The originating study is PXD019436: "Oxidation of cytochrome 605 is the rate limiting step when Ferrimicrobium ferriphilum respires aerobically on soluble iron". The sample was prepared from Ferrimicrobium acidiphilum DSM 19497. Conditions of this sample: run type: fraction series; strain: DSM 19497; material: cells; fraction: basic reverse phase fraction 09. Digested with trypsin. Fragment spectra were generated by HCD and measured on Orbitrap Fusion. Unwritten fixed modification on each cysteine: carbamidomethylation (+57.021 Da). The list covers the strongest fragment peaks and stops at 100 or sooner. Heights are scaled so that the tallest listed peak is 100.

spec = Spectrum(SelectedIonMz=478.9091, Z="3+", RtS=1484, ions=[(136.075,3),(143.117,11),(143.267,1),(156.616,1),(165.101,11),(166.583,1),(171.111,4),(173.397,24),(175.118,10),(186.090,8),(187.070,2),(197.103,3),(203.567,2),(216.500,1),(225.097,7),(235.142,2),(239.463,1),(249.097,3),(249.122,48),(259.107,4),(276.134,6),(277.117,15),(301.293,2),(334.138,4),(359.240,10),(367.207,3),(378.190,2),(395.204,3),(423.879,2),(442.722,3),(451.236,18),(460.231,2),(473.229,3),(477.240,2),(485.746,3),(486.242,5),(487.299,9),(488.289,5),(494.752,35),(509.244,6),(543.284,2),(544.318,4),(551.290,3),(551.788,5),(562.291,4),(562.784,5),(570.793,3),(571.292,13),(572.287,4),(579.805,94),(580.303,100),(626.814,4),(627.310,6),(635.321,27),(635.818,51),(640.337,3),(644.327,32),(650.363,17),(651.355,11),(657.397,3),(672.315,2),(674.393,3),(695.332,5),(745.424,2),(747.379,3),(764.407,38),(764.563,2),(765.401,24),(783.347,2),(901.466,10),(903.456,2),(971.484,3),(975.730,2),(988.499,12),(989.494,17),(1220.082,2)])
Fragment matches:
136.08 → Y immonium
143.12 → GI-CO internal
171.11 → GI internal
175.12 → y1
187.07 → Q[Deamidated]G internal
197.10 → SH-CO internal
225.10 → SH internal
249.12 → a2
259.11 → b2-H2O
277.12 → b2
334.14 → b3
359.24 → y3
395.20 → GISH internal
442.72 → y7-NH3^2
451.24 → y7^2
473.23 → prec-NH3^3
485.75 → y8-H2O^2
486.24 → y8-NH3^2
487.30 → y4
494.75 → y8^2
551.29 → y9^2
570.79 → y10-H2O^2
571.29 → y10-NH3^2
579.81 → y10^2
580.30 → y10^2+i
635.32 → y11-H2O^2
635.82 → y11-NH3^2
644.33 → y11^2
650.36 → y5
747.38 → y6-NH3
764.41 → y6
901.47 → y7
988.50 → y8
Sequences that fit: {"FQ[Deamidated]GISHNYQALR": 0.98}
Modified residues: deamidation on Q2; Elemental formula: C64H95N19O19; Calculated mass: 1433.7052 Da; Explained intensity: 75%; Cleavages seen: 10 of 11; Protein match: Uncharacterized protein (FEAC_06070, A0A0D8FWZ2); Position in protein: 128-139; Organism: Ferrimicrobium acidiphilum; Order not shown by the fragments: A10-L11